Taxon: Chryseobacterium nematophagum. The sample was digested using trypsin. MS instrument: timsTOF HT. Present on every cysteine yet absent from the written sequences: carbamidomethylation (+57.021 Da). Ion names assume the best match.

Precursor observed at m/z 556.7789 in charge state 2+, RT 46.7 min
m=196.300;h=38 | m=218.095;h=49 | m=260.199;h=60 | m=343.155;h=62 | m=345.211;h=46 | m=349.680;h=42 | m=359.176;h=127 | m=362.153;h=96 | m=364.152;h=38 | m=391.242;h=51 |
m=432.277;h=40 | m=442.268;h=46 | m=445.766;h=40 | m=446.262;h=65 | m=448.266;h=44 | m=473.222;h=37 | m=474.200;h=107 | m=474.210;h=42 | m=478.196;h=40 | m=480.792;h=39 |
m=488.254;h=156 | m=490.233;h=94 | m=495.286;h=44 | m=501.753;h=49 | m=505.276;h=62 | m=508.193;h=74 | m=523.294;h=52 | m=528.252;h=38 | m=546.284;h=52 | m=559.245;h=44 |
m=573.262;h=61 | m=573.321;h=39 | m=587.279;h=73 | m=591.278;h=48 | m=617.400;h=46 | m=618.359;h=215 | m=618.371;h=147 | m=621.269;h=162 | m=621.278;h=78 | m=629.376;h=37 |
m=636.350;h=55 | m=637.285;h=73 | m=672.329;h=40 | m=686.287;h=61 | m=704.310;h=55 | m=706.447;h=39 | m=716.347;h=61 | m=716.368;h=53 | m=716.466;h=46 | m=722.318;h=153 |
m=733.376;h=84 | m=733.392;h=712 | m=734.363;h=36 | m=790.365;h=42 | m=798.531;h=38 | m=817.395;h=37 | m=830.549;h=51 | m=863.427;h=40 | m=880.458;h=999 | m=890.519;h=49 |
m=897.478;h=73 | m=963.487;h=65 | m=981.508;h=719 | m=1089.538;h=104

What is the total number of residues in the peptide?
A total of 9 residues.

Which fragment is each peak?
ion	m/z
y2 +IK	260.199
y3 +M	391.242
y4 +N	505.276
y5 +I	618.359
y6 +D	733.392
y7 +F	880.458
y8 +T	981.508
b6	722.318
y4-NH3	488.254
y6-NH3	716.368
y7-NH3	863.427
y8-H2O	963.487
b3-H2O	362.153
b6-H2O	704.310
int(INM)	359.176
int(TFD)	364.152
int(DINM)	474.200
int(FDIN)	490.233

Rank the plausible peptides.
MTFDINMIK (high, 99%)

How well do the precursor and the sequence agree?
The calculated m/z comes out at 556.7776, for an error of +2.4 ppm.

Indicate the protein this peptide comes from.
Aconitate hydratase A (D1632_00970, A0A3M7LEP3), residues 1 to 9; it is shared, with other genes numbering 1.

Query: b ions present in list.
b6.

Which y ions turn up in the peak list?
y2, y3, y4, y5, y6, y7 and y8.